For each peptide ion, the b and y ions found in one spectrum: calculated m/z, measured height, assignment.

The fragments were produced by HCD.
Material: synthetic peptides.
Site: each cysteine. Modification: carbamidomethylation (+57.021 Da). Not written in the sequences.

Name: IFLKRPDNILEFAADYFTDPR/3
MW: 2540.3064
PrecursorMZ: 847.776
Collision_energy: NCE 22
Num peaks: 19
175.119 2 y1
261.160 3 b2
272.172 100 y2
488.246 2 y4
601.777 1 y10²⁺
635.315 5 y5
670.390 11 b11²⁺
743.924 10 b12²⁺
779.443 10 b13²⁺
798.378 6 y6
814.962 5 b14²⁺
872.475 11 b15²⁺
913.405 7 y7
954.007 4 b16²⁺
984.442 8 y8
1055.479 5 y9
1078.065 2 b18²⁺
1135.578 61 b19²⁺
1202.548 6 y10

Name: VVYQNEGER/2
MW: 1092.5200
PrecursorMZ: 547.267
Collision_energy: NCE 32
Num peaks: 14
175.119 6 y1
199.144 27 b2
304.162 1 y2
361.183 10 y3
362.207 2 b3
366.667 2 y6²⁺
448.199 12 y7²⁺
490.226 6 y4
497.733 1 y8²⁺
604.269 38 y5
732.327 27 y6
790.373 1 b7
895.390 100 y7
994.459 10 y8

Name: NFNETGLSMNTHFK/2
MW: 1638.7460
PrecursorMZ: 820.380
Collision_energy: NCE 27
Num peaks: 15
147.113 9 y1
262.119 81 b2
294.181 28 y2
376.162 33 b3
431.240 21 y3
505.204 23 b4
646.331 22 y5
689.825 56 y12²⁺
777.371 34 y6
864.403 96 y7
977.487 37 y8
1034.509 76 y9
1135.556 100 y10
1264.599 29 y11
1378.642 60 y12

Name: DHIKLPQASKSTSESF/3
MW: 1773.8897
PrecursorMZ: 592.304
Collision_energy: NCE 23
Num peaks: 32
166.086 79 y1
253.093 37 b2
253.118 66 y2
352.708 5 b6²⁺
366.177 14 b3
382.161 2 y3
416.737 19 b7²⁺
452.256 10 b8²⁺
469.193 2 y4
472.222 1 y9²⁺
494.272 5 b4
495.772 3 b9²⁺
559.819 5 b10²⁺
584.778 16 y11²⁺
603.336 3 b11²⁺
607.356 15 b5
641.320 2 y12²⁺
653.859 6 b12²⁺
657.273 2 y6
697.375 10 b13²⁺
705.367 11 y13²⁺
761.897 100 b14²⁺
761.909 100 y14²⁺
785.368 2 y7
805.413 75 b15²⁺
832.468 2 b7
872.400 8 y8
903.505 2 b8
943.437 9 y9
990.537 1 b9
1071.495 2 y10
1168.548 1 y11

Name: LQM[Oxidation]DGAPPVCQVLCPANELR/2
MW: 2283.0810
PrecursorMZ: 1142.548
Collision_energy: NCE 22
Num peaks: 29
175.119 4 y1
242.150 2 b2
288.203 2 y2
389.185 1 b3
417.246 2 y3
504.212 10 b4
531.289 4 y4
561.234 2 b5
602.326 1 y5
632.271 53 b6
699.378 42 y6
729.324 2 b7
826.916 100 y14²⁺
859.409 24 y7
862.435 1 y15²⁺
890.945 1 y16²⁺
925.445 8 b9
972.493 12 y8
1021.976 16 y18²⁺
1071.562 2 y9
1085.475 4 b10
1086.006 1 y19²⁺
1199.620 2 y10
1312.602 8 b12
1359.651 12 y11
1425.687 14 b13
1555.772 5 y13
1585.717 23 b14
1652.825 76 y14